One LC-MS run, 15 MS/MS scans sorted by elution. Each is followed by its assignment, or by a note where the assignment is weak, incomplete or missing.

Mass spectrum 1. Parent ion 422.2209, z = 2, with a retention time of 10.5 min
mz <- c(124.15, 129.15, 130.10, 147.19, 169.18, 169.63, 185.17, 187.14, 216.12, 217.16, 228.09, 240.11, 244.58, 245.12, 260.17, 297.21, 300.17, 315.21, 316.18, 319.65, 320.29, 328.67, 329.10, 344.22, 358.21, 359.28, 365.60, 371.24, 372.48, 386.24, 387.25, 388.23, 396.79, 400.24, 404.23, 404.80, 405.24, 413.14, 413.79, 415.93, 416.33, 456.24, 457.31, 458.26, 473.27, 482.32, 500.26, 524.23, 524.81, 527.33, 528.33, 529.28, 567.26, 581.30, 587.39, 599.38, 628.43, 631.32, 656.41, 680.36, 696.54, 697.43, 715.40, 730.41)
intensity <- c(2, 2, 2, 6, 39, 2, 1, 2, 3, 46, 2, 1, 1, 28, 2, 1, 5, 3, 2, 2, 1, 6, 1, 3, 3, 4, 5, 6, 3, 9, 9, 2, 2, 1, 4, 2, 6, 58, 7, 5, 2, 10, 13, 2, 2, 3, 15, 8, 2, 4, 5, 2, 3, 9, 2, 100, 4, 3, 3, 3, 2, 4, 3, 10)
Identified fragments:
m/z 147.19: y1 +K
m/z 371.24: y3 +SH
m/z 500.26: y4 +E
m/z 599.38: y5 +V
m/z 300.17: y5(2+)
m/z 730.41: y6 +M
m/z 245.12: b2 +LM
m/z 344.22: b3 +V
m/z 473.27: b4 +E
m/z 697.43: b6 +SH
m/z 129.15: y1-H2O
m/z 482.32: y4-H2O
m/z 581.30: y5-H2O
m/z 456.24: b4-NH3
m/z 217.16: a2
m/z 413.14: precursor-H2O(2+)
Sequences that fit:
  LMVESHK: favoured, 80%
Neutral mass: 842.427 Da

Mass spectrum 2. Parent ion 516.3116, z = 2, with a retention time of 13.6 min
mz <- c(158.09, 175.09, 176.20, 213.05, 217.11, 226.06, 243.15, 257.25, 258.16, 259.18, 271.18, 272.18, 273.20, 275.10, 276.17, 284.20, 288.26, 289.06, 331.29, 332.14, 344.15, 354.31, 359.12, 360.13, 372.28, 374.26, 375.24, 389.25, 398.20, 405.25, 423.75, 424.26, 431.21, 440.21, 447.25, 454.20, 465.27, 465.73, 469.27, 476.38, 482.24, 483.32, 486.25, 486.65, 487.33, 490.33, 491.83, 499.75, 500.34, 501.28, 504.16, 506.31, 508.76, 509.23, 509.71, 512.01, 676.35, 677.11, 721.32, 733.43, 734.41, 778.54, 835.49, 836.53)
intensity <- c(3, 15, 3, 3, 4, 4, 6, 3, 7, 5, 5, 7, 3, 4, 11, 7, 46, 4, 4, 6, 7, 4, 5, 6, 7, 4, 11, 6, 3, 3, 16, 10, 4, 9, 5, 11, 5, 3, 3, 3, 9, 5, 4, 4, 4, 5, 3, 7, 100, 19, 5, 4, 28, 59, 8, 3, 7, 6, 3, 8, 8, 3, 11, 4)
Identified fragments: no ion series assigned
Sequences that fit: no confident match
Neutral mass: 1030.609 Da

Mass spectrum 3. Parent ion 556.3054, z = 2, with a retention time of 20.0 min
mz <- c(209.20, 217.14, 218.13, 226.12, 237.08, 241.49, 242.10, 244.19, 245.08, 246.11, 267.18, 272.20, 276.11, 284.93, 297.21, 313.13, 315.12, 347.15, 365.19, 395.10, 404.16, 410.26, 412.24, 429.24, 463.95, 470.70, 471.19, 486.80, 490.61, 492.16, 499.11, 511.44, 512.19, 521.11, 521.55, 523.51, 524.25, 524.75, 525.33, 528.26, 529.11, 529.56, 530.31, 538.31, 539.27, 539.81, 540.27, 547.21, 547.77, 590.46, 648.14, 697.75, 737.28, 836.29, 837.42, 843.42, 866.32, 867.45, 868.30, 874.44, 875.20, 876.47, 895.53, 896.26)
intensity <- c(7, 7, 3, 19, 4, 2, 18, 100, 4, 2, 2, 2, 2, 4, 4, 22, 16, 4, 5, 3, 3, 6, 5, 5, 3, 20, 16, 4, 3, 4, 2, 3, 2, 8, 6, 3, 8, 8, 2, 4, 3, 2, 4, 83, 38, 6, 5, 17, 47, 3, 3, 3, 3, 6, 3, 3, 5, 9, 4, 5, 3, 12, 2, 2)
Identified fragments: no ion series assigned
Sequences that fit: no reliable match
Neutral mass: 1110.596 Da

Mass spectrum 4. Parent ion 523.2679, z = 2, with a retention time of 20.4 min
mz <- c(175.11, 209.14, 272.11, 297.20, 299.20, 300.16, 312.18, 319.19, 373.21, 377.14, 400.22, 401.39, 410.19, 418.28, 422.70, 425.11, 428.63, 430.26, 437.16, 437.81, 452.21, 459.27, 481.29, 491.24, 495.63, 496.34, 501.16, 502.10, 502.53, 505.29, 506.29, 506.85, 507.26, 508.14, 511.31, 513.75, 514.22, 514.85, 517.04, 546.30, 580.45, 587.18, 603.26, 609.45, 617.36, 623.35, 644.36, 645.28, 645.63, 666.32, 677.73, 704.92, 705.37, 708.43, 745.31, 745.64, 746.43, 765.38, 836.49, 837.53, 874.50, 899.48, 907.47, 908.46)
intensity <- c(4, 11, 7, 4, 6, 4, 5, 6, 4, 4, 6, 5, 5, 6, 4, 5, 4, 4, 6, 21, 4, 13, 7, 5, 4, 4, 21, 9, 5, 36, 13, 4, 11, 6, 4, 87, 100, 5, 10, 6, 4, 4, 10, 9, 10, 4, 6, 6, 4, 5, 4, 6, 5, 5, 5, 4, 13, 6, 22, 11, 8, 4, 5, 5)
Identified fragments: no ion series assigned
Sequences that fit: unknown
Neutral mass: 1044.521 Da

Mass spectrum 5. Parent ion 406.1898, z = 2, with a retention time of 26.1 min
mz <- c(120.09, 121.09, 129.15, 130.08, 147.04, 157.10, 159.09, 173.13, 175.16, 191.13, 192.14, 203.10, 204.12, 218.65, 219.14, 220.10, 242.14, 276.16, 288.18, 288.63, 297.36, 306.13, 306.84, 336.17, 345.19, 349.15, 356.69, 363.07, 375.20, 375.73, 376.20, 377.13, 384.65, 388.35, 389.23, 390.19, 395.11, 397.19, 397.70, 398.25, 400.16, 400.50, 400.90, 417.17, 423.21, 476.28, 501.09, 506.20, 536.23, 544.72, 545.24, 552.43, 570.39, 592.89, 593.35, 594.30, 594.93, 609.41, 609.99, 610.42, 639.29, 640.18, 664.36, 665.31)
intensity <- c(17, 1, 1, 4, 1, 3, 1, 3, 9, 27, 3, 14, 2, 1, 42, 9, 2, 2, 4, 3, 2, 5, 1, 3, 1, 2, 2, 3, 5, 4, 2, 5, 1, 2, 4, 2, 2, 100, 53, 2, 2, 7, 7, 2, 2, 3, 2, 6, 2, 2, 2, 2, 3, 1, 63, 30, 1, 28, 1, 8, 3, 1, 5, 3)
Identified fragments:
m/z 175.16: y1 +R
m/z 377.13: y3 +AM
m/z 593.35: y5 +SE
m/z 664.36: y6 +A
m/z 219.14: b2 +FA
m/z 157.10: y1-H2O
m/z 191.13: a2
m/z 397.19: precursor-H2O(2+)
m/z 594.30: y5+i
m/z 665.31: y6+i
Sequences that fit:
  FASEAMR: favoured, 75%
Neutral mass: 810.365 Da

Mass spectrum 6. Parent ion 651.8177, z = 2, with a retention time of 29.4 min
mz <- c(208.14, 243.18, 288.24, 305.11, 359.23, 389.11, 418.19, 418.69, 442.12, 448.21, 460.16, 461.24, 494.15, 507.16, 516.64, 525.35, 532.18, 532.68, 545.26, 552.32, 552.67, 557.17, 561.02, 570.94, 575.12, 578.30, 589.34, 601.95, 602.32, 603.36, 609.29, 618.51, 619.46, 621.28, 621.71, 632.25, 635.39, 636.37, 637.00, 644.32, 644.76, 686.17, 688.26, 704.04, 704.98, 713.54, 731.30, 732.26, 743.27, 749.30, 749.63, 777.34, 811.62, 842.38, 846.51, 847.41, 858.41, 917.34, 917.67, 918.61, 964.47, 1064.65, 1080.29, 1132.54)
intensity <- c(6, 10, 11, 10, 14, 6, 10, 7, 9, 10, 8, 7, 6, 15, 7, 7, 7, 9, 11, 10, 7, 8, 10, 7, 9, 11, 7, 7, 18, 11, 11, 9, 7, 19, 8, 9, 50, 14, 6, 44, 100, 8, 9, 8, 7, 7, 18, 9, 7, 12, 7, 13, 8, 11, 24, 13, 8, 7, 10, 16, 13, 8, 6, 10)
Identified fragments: no ion series assigned
Sequences that fit: not identified
Neutral mass: 1301.621 Da

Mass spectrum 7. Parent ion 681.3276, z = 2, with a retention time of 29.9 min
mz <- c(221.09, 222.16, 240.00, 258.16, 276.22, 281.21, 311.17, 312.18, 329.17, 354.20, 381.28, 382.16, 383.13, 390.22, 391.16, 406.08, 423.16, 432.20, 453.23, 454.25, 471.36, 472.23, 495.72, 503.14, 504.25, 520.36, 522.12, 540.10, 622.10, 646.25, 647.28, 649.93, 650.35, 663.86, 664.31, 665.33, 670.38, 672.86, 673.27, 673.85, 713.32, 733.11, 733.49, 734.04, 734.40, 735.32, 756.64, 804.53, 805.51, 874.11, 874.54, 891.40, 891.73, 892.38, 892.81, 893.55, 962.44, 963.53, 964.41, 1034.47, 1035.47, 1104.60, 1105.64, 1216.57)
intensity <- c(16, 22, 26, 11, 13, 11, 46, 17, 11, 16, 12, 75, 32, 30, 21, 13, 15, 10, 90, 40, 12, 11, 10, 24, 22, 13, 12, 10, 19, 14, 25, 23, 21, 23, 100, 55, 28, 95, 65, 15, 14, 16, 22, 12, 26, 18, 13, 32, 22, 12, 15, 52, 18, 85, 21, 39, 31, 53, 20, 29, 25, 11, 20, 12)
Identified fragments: no ion series assigned
Sequences that fit: no reliable match
Neutral mass: 1360.641 Da

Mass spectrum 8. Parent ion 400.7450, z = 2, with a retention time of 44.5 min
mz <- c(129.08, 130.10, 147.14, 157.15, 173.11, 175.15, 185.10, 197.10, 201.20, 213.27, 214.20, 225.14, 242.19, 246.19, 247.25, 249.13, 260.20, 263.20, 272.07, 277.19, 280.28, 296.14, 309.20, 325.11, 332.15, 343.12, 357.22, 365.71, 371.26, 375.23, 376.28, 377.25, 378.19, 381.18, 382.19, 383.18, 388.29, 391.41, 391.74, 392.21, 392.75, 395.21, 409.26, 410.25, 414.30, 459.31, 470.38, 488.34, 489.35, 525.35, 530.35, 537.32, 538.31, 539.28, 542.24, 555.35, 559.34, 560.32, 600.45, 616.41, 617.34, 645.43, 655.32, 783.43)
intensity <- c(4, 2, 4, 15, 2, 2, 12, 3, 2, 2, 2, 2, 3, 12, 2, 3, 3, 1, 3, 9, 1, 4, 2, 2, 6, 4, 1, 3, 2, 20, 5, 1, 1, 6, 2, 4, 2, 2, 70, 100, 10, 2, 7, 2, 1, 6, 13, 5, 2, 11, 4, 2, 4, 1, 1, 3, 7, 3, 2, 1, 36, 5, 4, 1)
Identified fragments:
m/z 147.14: y1 +K
m/z 246.19: y2 +V
m/z 375.23: y3 +E
m/z 488.34: y4 +L
m/z 559.34: y5 +A
m/z 242.19: b2 +QI
m/z 555.35: b5 +ALE
m/z 129.08: y1-H2O
m/z 470.38: y4-H2O
m/z 655.32: y6-NH3
m/z 225.14: b2-NH3
m/z 296.14: b3-NH3
m/z 409.26: b4-NH3
m/z 538.31: b5-NH3
m/z 214.20: a2
m/z 392.21: precursor-H2O(2+)
m/z 376.28: y3+i
m/z 410.25: b4-NH3+i
m/z 489.35: y4+i
m/z 539.28: b5-NH3+i
m/z 560.32: y5+i
Sequences that fit:
  QIALEVK: probable, 85%
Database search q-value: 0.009; Neutral mass: 799.475 Da

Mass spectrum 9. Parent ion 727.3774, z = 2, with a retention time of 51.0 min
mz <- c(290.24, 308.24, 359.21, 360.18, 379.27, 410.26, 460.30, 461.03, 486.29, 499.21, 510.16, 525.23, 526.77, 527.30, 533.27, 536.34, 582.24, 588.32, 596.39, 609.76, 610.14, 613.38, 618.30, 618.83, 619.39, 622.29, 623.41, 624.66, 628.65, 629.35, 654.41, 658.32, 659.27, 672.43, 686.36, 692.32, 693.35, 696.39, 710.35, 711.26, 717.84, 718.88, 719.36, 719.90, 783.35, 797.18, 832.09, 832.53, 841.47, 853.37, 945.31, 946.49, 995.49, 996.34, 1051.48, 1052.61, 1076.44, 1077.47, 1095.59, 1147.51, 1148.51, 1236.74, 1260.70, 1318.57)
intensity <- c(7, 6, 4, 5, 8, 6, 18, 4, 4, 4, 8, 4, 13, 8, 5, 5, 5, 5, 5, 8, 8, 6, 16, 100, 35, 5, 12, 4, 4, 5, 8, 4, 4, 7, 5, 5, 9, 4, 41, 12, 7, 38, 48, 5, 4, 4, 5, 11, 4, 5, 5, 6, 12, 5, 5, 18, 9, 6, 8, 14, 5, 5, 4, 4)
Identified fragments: no ion series assigned
Sequences that fit: none found
Neutral mass: 1452.740 Da

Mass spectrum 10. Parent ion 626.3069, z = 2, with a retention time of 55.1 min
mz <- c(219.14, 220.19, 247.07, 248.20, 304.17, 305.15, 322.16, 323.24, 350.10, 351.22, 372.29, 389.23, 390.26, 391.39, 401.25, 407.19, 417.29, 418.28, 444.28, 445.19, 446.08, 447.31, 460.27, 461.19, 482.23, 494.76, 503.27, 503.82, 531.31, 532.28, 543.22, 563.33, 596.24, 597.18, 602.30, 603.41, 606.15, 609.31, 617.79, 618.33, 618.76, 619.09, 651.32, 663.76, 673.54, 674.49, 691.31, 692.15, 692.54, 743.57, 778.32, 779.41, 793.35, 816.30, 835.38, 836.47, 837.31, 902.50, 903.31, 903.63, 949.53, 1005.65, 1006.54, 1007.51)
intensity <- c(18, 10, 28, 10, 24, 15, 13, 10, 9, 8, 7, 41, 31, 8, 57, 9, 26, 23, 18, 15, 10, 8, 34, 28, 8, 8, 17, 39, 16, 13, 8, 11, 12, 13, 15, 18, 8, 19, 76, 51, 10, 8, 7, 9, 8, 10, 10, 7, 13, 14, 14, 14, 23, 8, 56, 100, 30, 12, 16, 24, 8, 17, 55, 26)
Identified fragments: no ion series assigned
Sequences that fit: no confident match
Neutral mass: 1250.599 Da

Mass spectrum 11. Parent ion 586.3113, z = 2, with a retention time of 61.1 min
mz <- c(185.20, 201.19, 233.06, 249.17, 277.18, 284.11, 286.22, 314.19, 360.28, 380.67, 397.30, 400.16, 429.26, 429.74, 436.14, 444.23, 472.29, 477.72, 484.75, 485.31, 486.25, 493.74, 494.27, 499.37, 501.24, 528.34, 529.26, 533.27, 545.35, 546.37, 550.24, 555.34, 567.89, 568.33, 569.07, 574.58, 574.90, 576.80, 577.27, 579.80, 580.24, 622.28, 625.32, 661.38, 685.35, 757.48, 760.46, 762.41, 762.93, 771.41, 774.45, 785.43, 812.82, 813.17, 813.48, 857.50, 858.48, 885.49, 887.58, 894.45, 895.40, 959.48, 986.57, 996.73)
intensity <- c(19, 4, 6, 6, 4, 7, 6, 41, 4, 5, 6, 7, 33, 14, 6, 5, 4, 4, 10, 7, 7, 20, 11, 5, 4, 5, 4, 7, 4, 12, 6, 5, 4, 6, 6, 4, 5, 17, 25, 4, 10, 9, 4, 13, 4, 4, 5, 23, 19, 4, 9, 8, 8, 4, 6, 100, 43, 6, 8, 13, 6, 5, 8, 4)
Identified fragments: no ion series assigned
Sequences that fit: no peptide assigned
Neutral mass: 1170.608 Da

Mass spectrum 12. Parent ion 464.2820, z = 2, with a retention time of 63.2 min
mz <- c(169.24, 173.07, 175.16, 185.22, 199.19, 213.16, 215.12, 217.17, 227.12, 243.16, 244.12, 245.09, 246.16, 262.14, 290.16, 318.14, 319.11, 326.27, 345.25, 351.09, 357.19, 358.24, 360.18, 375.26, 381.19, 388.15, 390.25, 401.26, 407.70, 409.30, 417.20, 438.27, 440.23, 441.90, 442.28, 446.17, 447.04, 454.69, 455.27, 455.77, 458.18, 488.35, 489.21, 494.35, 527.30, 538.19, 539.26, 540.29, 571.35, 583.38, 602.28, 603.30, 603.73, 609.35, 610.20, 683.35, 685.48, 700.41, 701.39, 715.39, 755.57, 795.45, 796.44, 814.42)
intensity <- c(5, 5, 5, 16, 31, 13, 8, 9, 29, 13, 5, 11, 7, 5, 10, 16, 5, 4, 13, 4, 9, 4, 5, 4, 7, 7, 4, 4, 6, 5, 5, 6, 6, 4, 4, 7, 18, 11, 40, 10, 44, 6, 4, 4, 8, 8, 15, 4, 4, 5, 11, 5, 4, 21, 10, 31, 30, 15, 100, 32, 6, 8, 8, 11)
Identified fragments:
m/z 175.16: y1 +R
m/z 246.16: y2 +A
m/z 345.25: y3 +V
m/z 458.18: y4 +L
m/z 571.35: y5 +L
m/z 685.48: y6 +N
m/z 814.42: y7 +E
m/z 243.16: b2 +IE
m/z 357.19: b3 +N
m/z 583.38: b5 +LL
m/z 796.44: y7-H2O
m/z 215.12: a2
m/z 442.28: a4
m/z 455.27: precursor-H2O(2+)
Sequences that fit:
  IENLLVAR: probable, 95%
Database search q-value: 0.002; Neutral mass: 926.549 Da

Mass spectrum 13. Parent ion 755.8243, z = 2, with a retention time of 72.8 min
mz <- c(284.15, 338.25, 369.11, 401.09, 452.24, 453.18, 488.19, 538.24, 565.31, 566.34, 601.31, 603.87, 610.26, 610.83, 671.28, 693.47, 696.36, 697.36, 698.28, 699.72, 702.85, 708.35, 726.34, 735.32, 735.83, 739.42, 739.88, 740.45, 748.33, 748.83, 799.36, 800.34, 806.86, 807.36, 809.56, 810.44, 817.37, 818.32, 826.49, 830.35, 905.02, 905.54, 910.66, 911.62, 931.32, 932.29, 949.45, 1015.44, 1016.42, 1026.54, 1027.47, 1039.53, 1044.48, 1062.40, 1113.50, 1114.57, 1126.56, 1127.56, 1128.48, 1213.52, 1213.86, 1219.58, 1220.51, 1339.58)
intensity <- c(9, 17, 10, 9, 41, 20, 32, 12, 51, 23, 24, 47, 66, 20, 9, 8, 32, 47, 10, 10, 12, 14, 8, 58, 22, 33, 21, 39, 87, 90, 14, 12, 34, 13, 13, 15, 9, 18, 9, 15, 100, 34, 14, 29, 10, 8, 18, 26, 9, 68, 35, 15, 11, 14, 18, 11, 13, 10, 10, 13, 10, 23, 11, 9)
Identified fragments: no ion series assigned
Sequences that fit: not identified
Neutral mass: 1509.634 Da

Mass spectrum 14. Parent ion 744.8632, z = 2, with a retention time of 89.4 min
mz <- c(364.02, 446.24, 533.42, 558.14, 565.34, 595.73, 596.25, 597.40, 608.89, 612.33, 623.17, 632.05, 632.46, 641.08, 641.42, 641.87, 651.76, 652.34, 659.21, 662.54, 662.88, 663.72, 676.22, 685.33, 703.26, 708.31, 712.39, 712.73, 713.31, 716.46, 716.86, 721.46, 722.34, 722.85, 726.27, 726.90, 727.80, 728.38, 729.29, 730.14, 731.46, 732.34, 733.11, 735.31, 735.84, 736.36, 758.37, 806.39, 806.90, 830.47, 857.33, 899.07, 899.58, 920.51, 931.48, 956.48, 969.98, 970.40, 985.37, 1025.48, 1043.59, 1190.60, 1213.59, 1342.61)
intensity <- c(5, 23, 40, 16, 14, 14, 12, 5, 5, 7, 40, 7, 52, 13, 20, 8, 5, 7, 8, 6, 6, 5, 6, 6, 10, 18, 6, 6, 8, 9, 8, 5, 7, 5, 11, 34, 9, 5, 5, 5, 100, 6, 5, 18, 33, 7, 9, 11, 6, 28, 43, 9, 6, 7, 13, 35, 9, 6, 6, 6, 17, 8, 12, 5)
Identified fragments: no ion series assigned
Sequences that fit: unknown
Neutral mass: 1487.712 Da

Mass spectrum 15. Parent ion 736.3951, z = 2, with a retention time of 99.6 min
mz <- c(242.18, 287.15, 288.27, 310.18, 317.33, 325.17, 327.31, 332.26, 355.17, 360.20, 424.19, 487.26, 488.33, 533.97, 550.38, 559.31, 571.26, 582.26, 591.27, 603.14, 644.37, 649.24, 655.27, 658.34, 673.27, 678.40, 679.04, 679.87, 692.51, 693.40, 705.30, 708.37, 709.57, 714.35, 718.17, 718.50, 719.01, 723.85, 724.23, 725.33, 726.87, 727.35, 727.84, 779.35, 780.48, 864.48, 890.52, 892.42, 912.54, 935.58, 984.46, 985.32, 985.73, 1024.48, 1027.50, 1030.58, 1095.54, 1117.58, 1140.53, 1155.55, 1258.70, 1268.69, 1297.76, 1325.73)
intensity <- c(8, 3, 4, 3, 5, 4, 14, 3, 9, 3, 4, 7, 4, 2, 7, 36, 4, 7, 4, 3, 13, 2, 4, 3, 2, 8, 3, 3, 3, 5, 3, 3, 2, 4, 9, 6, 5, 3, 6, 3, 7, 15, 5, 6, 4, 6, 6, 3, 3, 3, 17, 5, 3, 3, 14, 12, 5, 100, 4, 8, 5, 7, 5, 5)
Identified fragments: no ion series assigned
Sequences that fit: unassigned
Neutral mass: 1470.776 Da

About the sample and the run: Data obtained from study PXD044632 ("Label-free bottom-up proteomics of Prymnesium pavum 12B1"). In terms of species, the sample is from Prymnesium parvum. Conditions of this sample: strain: 12B1; material: lyophilized cell pellet; extract: tryptic peptides (urea/SDS lysate). The enzyme used for digestion was trypsin. Spectra were acquired by CID fragmentation; the instrument was Orbitrap Fusion. Low-resolution MS/MS; allow 0.5 m/z on fragment masses.